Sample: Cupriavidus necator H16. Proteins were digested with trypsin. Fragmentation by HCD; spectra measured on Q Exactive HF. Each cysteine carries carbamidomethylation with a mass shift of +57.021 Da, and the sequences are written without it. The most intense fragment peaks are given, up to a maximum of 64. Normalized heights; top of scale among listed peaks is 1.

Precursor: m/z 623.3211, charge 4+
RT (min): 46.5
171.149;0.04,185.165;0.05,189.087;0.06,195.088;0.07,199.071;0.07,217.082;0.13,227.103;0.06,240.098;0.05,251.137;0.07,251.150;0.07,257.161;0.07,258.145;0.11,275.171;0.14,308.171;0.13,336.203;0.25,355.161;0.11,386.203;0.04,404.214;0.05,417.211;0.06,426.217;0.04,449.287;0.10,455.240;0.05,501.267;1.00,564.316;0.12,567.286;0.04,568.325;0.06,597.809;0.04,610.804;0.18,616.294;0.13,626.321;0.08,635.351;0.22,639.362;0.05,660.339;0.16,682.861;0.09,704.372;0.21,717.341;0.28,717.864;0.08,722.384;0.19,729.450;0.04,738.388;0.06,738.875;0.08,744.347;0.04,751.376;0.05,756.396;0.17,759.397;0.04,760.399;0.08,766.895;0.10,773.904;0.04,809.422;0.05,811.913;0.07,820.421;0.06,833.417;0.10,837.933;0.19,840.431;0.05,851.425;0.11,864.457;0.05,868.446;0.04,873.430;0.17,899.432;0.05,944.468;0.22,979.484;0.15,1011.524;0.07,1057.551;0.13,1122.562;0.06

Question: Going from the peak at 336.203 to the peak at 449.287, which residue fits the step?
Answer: gap=113.084; residue=leucine or isoleucine (L/I); residue mass=113.084

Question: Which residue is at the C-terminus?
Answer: Lysine (K).

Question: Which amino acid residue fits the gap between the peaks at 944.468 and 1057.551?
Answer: The gap equals 113.083 and corresponds to leucine or isoleucine (L/I), which has a residue mass of 113.084.

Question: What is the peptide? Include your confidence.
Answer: {"VVHIDASEQFLGHLAGVTDPEQK": "secure, 99%"}

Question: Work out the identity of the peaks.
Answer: [(171.149, "a(2)"), (189.087, "internal-SE-CO"), (195.088, "internal-GH"), (199.071, "internal-SE-H2O"), (217.082, "internal-SE"), (227.103, "internal-PE"), (251.137, "y(4)^2+"), (251.150, "internal-HI"), (257.161, "y(2)-H2O"), (258.145, "y(2)-NH3"), (275.171, "y(2)"), (308.171, "internal-LGH"), (336.203, "b(3)"), (355.161, "internal-PEQ"), (386.203, "y(3)-H2O"), (404.214, "y(3)"), (417.211, "b(8)-H2O^2+"), (426.217, "b(8)^2+"), (449.287, "b(4)"), (455.240, "internal-FLGH"), (501.267, "y(4)"), (564.316, "b(5)"), (597.809, "y(11)^2+"), (616.294, "y(5)"), (626.321, "y(12)^2+"), (635.351, "b(6)"), (682.861, "y(13)^2+"), (704.372, "b(7)-H2O"), (717.341, "y(6)"), (722.384, "b(7)"), (756.396, "y(14)^2+"), (773.904, "b(14)^2+"), (809.422, "b(15)^2+"), (811.913, "y(15)-NH3^2+"), (820.421, "y(15)^2+"), (833.417, "b(8)-H2O"), (837.933, "b(16)^2+"), (851.425, "b(8)"), (873.430, "y(8)"), (944.468, "y(9)"), (979.484, "b(9)"), (1057.551, "y(10)")]

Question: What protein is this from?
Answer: GMP synthase [glutamine-hydrolyzing] (guaA, Q0KA43), residues 280 to 302.

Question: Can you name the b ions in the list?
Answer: b3, b4, b5, b6, b7, b8, b9, b14, b15 and b16.

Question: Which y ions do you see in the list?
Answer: y2, y3, y4, y5, y6, y8, y9, y10, y11, y12, y13, y14 and y15.

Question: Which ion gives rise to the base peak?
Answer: At m/z 501.267 the ion is y(4), which denotes the last 4 residues (PEQK), charge 1+.